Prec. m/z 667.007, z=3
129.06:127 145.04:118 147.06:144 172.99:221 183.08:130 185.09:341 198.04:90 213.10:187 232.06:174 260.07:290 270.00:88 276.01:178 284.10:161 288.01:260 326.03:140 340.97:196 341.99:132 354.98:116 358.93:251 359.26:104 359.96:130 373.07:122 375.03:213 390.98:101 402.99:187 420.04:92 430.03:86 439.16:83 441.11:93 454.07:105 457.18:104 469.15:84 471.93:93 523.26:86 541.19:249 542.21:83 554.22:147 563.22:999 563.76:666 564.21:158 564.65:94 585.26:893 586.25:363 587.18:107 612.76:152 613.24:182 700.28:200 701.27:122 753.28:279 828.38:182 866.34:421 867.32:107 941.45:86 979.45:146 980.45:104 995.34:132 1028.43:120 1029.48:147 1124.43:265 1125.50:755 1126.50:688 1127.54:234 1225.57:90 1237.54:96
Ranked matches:
1. DGDDC(cam)VIVPSLKDPEVLK | 0.99
Modified residues: carbamidomethylation on C5
Molecular formula: C86H143N21O31S
Explained intensity: 38%
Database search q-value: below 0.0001
Source protein: 1-Cys peroxiredoxin (Tery_5038, Q10UX6)
Protein positions: 173-190
Protein's organism: Trichodesmium erythraeum
Precursor neutral mass: 1997.999 Da
Residues whose order the peaks leave open: D1-G2, C5-I7, P14-E15
Explained peaks: [(129.06, "y(1)-H2O"), (147.06, "y(1)"), (172.99, "b(2)"), (260.07, "y(2)"), (270.00, "b(3)-H2O"), (288.01, "b(3)"), (359.26, "y(3)"), (375.03, "a(4)"), (402.99, "b(4)"), (563.22, "y(10) 2+"), (585.26, "y(5)"), (613.24, "y(11) 2+"), (700.28, "y(6)"), (828.38, "y(7)"), (941.45, "y(8)"), (1028.43, "y(9)"), (1125.50, "y(10)")]

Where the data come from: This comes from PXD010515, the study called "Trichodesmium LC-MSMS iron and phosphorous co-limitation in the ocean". Organism: Trichodesmium erythraeum IMS101. Conditions of this sample: strain: IMS101. Proteolysis: trypsin. Spectra from Orbitrap Fusion. Expect fragment mass errors of up to 0.5 m/z.